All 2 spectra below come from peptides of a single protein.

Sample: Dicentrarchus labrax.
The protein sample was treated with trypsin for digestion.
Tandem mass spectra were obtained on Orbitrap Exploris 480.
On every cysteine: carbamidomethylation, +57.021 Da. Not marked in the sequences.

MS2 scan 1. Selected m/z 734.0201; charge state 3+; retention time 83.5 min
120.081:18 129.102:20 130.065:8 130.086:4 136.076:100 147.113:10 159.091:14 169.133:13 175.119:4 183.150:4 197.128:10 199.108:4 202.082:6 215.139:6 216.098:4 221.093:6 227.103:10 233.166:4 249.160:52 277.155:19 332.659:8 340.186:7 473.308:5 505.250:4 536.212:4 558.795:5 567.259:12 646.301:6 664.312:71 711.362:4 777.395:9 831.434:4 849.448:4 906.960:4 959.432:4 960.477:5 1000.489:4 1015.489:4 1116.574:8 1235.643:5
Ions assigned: 175.119 [y1+], 831.434 [y7+], 960.477 [y8+], 1235.643 [y10+], 711.362 [y11++], 849.448 [y13++], 906.960 [y14++], 202.082 [b2+], 120.081 [imm F], 136.076 [imm Y], 159.091 [imm W]
Top candidate: SNWDYLWFKESEQLAQR
Assignment confidence: near certain
Other possibilities: none close

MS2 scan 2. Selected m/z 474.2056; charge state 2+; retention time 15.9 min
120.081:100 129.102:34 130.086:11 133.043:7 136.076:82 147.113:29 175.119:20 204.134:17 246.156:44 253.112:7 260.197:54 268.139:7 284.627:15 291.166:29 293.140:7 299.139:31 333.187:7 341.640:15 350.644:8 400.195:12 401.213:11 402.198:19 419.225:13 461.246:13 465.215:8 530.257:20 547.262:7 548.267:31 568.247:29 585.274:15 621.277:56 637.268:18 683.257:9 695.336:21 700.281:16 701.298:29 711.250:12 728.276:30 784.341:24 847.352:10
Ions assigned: 175.119 [y1+], 333.187 [y3+], 461.246 [y4+], 621.277 [y5+], 784.341 [y6+], 299.139 [a2+], 133.043 [imm C(cam)], 136.076 [imm Y]
Top candidate: YYCQGTR
Assignment confidence: near certain
Other possibilities: none close

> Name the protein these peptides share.
Ig-like domain-containing protein (LOC127363025, A0A8C4GG68).

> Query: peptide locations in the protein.
SNWDYLWFKESEQLAQR (58-74), YYCQGTR (91-97).

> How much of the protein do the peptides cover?
24 of 388 amino acid residues (6%).